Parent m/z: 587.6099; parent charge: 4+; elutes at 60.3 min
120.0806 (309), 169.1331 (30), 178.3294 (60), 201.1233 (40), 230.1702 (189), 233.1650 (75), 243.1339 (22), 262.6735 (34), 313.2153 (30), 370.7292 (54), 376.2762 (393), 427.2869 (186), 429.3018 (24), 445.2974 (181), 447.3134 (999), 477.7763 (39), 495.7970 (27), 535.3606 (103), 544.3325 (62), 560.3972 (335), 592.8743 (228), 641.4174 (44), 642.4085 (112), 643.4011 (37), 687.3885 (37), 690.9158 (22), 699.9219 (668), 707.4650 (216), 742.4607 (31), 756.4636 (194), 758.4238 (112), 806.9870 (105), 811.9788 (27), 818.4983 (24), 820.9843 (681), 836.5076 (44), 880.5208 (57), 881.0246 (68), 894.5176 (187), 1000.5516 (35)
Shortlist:
  K[TMT6plex]SPVAK[TMT6plex]DVDLEFLAK[TMT6plex] [fair]
  [TMT6plex]-KSPVAK[TMT6plex]DVDLEFLAK[TMT6plex] [speculative]
The peaks do not settle the modification site.
Source protein: Transitional endoplasmic reticulum ATPase (VCP, P55072)
Species: Homo sapiens
Interpreted peaks for the leading candidate: 120.0806 (imm(F)), 230.1702 (intact tag), 243.1339 (int. LE), 262.6735 (b3-H2O++), 376.2762 (y1), 427.2869 (b2-H2O), 429.3018 (y2-H2O), 445.2974 (b2), 447.3134 (y2), 535.3606 (b6++), 544.3325 (int. AK[TMT6plex]D), 560.3972 (y3), 592.8743 (b7++), 641.4174 (b4), 642.4085 (b8++), 643.4011 (int. VAK[TMT6plex]D), 687.3885 (int. K[TMT6plex]DVD), 690.9158 (b9-H2O++), 699.9219 (b9++), 707.4650 (y4), 756.4636 (b10++), 811.9788 (b11-H2O++), 820.9843 (b11++), 836.5076 (y5), 894.5176 (b12++)

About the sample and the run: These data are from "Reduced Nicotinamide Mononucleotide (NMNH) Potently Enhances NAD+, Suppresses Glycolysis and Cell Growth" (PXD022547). Taxon: Homo sapiens. The sample: material: cultured cells. Proteins were proteolysed with trypsin. MS instrument: Orbitrap Fusion Lumos | fragmentation: HCD.